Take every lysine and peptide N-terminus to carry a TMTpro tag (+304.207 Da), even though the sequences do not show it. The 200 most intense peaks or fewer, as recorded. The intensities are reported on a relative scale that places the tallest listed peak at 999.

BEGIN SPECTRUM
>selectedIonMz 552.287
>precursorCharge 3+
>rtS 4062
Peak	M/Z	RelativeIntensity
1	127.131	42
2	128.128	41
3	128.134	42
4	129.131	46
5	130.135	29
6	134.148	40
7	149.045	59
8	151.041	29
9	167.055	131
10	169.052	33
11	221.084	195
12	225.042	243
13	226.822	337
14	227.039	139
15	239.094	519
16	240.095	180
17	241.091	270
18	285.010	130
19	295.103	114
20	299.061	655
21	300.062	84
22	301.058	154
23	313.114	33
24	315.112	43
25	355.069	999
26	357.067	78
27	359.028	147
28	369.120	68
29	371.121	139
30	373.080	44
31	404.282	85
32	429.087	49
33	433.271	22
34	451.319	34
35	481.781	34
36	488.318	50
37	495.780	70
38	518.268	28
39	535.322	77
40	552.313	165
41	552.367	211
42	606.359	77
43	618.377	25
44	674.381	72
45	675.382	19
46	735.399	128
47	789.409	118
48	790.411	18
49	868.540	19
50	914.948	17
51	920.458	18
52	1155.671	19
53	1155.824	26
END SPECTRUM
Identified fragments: 488.318 is y4; 674.381 is y6; 789.409 is y7; 404.282 is b1; 535.322 is b2; 606.359 is b3; 735.399 is b4; 127.131 is reporter; 128.128 is reporter; 128.134 is reporter; 129.131 is reporter; 130.135 is reporter; 134.148 is reporter; 675.382 is y6 M+1; 790.411 is y7 M+1
Ranking:
1. VMAEMDGETIVR | 90%
Mods: only the fixed ones
Formula: C63[13C]7H120N16[15N]2O23S2
Calculated monoisotopic mass: 1653.8391 Da
Share of listed intensity explained: 14%
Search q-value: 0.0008
Protein's organism: Bdellovibrio bacteriovorus
Precursor neutral mass: 1653.839 Da

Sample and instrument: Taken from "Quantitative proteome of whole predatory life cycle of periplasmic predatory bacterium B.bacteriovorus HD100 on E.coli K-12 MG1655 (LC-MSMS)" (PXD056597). The origin of the sample is Bdellovibrio bacteriovorus HD100. The sample: strain: HD100 and K-12 MG1655; material: cell pellet; genotype: wild type; medium: Ca/HEPES buffer. Proteolysis: trypsin. These spectra were measured on Orbitrap Fusion Lumos.